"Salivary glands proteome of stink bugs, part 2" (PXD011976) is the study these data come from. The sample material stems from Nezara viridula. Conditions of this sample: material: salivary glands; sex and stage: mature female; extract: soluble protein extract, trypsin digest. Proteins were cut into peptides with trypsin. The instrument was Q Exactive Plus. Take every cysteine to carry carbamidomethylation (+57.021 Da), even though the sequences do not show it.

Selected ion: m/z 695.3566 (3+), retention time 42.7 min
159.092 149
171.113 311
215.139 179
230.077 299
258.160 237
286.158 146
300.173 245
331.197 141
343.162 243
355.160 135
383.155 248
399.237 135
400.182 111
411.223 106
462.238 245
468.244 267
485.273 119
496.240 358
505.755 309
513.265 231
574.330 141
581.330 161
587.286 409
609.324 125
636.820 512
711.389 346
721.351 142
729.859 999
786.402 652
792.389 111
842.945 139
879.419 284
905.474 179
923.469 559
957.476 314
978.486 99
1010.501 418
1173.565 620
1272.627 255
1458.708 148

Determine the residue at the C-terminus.
Residue: lysine (K).

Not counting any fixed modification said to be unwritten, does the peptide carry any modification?
No, none.

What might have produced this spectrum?
* GLDNLLWVYSPDHSRPSK | 99%

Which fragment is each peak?
immonium W = 159.092 | b2 = 171.113 | internal DN = 230.077 | internal LW = 300.173 | y3 = 331.197 | internal LDN = 343.162 | b4-NH3 = 383.155 | internal LWV = 399.237 | b4 = 400.182 | y8++ = 462.238 | a5 = 485.273 | b5-NH3 = 496.240 | y9++ = 505.755 | b5 = 513.265 | y5 = 574.330 | y10++ = 587.286 | b6-NH3 = 609.324 | y11++ = 636.820 | y6 = 711.389 | y12-NH3++ = 721.351 | y12++ = 729.859 | y13++ = 786.402 | y14++ = 842.945 | y8 = 923.469 | y16++ = 957.476 | y9 = 1010.501 | y10 = 1173.565 | y11 = 1272.627 | y12 = 1458.708

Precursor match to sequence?
Calculated m/z 695.3568 implies an error of -0.3 ppm.